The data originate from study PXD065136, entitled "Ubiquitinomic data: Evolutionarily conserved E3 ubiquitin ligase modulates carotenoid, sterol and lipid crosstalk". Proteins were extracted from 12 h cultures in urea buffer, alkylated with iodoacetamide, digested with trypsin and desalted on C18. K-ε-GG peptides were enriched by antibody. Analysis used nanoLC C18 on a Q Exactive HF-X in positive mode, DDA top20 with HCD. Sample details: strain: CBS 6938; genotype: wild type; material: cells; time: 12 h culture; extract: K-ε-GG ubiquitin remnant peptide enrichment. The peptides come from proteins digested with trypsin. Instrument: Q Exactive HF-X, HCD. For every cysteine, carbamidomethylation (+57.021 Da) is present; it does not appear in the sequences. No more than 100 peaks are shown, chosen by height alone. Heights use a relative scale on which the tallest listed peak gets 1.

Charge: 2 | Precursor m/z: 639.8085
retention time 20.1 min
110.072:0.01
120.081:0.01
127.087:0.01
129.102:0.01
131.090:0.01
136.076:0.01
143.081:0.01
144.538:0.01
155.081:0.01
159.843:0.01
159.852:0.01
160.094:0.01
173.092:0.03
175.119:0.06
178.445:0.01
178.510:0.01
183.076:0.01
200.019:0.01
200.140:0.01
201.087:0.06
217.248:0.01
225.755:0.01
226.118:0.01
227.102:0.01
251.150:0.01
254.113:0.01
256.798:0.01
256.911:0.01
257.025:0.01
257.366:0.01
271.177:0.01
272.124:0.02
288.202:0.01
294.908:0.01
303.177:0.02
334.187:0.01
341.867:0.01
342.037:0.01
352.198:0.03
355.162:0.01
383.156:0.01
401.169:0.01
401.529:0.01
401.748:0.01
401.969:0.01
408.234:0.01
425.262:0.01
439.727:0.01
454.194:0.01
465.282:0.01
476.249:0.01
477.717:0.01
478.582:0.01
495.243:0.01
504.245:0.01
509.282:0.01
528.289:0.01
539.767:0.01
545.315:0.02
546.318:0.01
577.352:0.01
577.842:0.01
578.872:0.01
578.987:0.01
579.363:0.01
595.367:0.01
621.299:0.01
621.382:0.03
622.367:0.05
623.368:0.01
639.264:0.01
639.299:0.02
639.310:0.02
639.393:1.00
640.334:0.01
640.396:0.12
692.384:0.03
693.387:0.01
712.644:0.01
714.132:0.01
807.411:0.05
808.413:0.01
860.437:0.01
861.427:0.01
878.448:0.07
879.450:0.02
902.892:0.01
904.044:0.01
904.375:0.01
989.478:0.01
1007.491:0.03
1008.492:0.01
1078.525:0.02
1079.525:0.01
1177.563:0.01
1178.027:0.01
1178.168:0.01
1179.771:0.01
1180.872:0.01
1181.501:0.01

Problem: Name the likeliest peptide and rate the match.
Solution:
  EAAEADFK(+114.04)QR 99%

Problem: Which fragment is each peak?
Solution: 120.081 -> Imm-F; 143.081 -> int(AA); 173.092 -> a2; 175.119 -> y1; 183.076 -> b2-H2O; 201.087 -> b2; 254.113 -> b3-H2O; 272.124 -> b3; 303.177 -> y2; 383.156 -> b4-H2O; 401.169 -> b4; 439.727 -> y6²⁺; 454.194 -> b5-H2O; 495.243 -> y7-H2O²⁺; 504.245 -> y7²⁺; 528.289 -> y3-NH3; 539.767 -> y8²⁺; 545.315 -> y3; 546.318 -> y3+i; 692.384 -> y4; 693.387 -> y4+i; 807.411 -> y5; 808.413 -> y5+i; 860.437 -> y6-H2O; 861.427 -> y6-NH3; 878.448 -> y6; 879.450 -> y6+i; 989.478 -> y7-H2O; 1007.491 -> y7; 1008.492 -> y7+i; 1078.525 -> y8; 1079.525 -> y8+i

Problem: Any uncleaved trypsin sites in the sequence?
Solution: None.

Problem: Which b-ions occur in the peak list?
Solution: b2, b3 and b4.